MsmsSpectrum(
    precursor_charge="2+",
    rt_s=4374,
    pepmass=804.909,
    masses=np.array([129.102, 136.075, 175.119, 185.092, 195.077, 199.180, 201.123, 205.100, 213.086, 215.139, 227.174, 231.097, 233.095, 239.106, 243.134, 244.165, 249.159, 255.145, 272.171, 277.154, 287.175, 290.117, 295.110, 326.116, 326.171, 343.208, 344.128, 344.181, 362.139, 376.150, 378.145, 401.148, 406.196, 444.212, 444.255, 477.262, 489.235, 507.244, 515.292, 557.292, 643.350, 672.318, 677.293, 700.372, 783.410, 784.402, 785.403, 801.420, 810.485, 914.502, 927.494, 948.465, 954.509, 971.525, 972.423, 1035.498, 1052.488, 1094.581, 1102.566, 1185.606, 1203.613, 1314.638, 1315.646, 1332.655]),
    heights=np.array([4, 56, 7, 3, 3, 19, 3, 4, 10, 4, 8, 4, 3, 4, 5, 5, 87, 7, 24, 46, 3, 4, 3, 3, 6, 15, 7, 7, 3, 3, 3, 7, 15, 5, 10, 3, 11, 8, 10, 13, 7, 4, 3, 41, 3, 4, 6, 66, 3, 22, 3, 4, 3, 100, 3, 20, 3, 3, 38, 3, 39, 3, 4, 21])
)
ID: YLETMGLTGQATAPR (prob. 99%)
Mods: none; Chemical formula: C69H113N19O23S; Calculated monoisotopic mass: 1607.7977 Da; Cleavages seen: 13 of 14; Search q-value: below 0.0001; Precursor neutral mass: 1607.803 Da; Stretches of unproven order: Y1-L2
Identified fragments:
ion	m/z
immonium Y	136.075
y1	175.119
int TM-CO	205.100
int ET-H2O	213.086
int LT	215.139
int ET	231.097
int TM	233.095
int LE	243.134
a2	249.159
y2-NH3	255.145
y2	272.171
b2	277.154
int TMG	290.117
int LET-H2O	326.171
y3	343.208
int ETM-H2O	344.128
int LET	344.181
int ETM	362.139
b3	406.196
y4	444.255
y10-H2O^2+	477.262
b4-H2O	489.235
b4	507.244
y5	515.292
y6	643.350
b6-H2O	677.293
y7	700.372
y8-H2O	783.410
y8	801.420
y9	914.502
y10	971.525
y11	1102.566
y12-H2O	1185.606
y12	1203.613
y13-H2O	1314.638
y13-H2O 13C	1315.646
y13	1332.655

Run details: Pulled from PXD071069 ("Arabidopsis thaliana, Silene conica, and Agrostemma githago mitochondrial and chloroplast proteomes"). Conditions of this sample: organism: Arabidopsis thaliana; strain: Col-0; material: purified chloroplasts from rosette leaves; time: about 9 weeks after sowing; medium: potting mix, short day (10 h light); extract: PreOmics iST lysis, S-trap tryptic digest. The protease used was trypsin. Spectra from Q Exactive HF, fragmentation method HCD.